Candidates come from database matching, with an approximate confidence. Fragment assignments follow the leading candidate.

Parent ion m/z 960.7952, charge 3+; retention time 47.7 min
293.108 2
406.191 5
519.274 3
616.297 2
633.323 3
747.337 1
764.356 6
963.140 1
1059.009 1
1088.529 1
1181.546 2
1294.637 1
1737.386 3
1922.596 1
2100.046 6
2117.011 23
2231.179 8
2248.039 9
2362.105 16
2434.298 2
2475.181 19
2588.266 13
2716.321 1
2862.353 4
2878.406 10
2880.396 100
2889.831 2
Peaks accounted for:
y18	2117.011
y18^2+	1059.009
y19	2248.039
y20	2362.105
y20^2+	1181.546
y21	2475.181
y22	2588.266
y22^2+	1294.637
b2	293.108
b3	406.191
b4	519.274
b5	633.323
b6	764.356
b9	1088.529
b5-NH3	616.297
b6-NH3	747.337
Rank 1: YEILNMPNLNEEQRNGFIQSLKDD - 0.90
Molecular formula: C124H194N34O43S | Precursor mass error: -4.2 ppm | Matched intensity: 44% | Cleavages seen: 6 of 23 | Order not shown by the fragments: Y1-E2, P7-L9, N10-D24

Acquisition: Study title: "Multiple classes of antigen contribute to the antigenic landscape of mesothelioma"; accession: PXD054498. Biological source: Homo sapiens. The study maps the HLA class I immunopeptidome of mesothelioma to find candidate vaccine antigens such as cancer-testis antigens, endogenous retrovirus peptides and modified peptides. This deposit holds four pleural effusion cell samples, one per patient with epithelioid mesothelioma, each analysed once; there is no control group. No protease was used to prepare these peptides. These spectra were measured on Bruker Daltonics timsTOF series.